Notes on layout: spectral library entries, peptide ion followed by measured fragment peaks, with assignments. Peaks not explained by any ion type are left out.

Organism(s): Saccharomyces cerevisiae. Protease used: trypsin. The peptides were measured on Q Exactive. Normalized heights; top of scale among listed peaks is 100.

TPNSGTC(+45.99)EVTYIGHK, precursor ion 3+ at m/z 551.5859
718.388: 100 (y6), 617.345: 75 (y5), 136.076: 68 (imm(Y)), 147.113: 48 (y1), 129.102: 46 (y1-H2O),
130.086: 44 (y1-NH3), 454.278: 43 (y4), 836.290: 42 (b8), 817.453: 37 (y7), 341.193: 34 (y3),
201.123: 32 (int. VT), 173.128: 26 (int. VT-CO), 284.172: 15 (y2), 265.119: 14 (int. TY), 171.113: 13 (a2),
237.122: 13 (int. TY-CO), 558.251: 13 (b6), 212.103: 12 (int. PN), 439.194: 10 (b5-H2O), 266.162: 9 (y2-H2O),
689.236: 9 (b7-H2O), 540.243: 9 (b6-H2O), 818.279: 9 (b8-H2O), 195.087: 9 (int. GH), 400.183: 9 (b4),
202.083: 9 (int. NS), 457.204: 8 (b5), 299.132: 8 (int. PNS), 323.180: 7 (y3-H2O)
Estimated probability: 0.98